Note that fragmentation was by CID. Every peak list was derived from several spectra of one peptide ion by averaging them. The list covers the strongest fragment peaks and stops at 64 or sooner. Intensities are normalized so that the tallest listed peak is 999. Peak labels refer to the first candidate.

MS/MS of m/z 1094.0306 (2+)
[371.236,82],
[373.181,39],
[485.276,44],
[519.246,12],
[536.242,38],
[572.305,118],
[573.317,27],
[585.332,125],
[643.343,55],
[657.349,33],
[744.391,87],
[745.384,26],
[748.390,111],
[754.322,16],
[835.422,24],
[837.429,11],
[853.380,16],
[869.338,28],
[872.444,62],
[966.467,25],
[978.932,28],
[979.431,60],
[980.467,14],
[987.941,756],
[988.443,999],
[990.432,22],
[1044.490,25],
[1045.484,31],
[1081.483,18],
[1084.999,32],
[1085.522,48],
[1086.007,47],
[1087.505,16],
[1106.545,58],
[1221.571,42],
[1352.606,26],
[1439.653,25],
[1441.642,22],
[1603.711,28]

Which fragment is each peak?
y3 371.236 | int(PQF) 373.181 | y4 485.276 | int(PQFY) 536.242 | y5 572.305 | y5 isotope 573.317 | b5 585.332 | y6 643.343 | y7 744.391 | y7 isotope 745.384 | b6 748.390 | int(PQFYSM) 754.322 | b7 835.422 | y8 872.444 | b8 966.467 | y17-H2O²⁺ 978.932 | y17-NH3²⁺ 979.431 | y17²⁺ 987.941 | y17²⁺ isotope 988.443 | y18²⁺ 1044.490 | b9 1081.483 | precursor-H2O²⁺ 1084.999 | y10 1106.545 | y11 1221.571 | y12 1352.606 | y13 1439.653

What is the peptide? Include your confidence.
VLPQFYSMDSFQTASNPVR (confidence 99%)

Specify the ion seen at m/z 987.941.
For m/z 987.941, the assignment is y17²⁺: the last 17 residues (PQFYSMDSFQTASNPVR), charge 2+.

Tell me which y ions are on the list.
y3, y4, y5, y6, y7, y8, y10, y11, y12, y13, y17 and y18.

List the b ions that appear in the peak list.
b5, b6, b7, b8 and b9.